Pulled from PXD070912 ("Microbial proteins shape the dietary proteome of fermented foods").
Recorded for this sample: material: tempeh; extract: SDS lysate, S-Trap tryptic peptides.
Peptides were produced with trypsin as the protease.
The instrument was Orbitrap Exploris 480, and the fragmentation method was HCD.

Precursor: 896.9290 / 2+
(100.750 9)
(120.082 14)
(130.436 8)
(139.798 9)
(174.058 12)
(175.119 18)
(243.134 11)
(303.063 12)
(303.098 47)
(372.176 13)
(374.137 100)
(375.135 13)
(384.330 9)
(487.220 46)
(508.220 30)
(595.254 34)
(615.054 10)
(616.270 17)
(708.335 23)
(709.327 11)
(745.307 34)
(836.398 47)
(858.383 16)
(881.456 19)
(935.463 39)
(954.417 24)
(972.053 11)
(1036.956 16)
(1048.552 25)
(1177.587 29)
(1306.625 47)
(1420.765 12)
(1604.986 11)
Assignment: [Acetyl]-MEAIEELVQLSDSMR, probability 99%
Molecular formula: C74H125N19O28S2 | Explained intensity: 76% | Backbone bonds with an ion: 12 of 14 | Measured neutral mass: 1791.843 Da
Peaks accounted for:
| m/z | ion |
|---|---|
| 175.12 | y1 |
| 508.22 | y4 |
| 595.25 | y5 |
| 708.34 | y6 |
| 836.40 | y7 |
| 935.46 | y8 |
| 1048.55 | y9 |
| 1177.59 | y10 |
| 1306.63 | y11 |
| 174.06 | b1 |
| 303.10 | b2 |
| 374.14 | b3 |
| 487.22 | b4 |
| 616.27 | b5 |
| 745.31 | b6 |
| 858.38 | b7 |
| 243.13 | IE internal |
| 372.18 | IEE internal |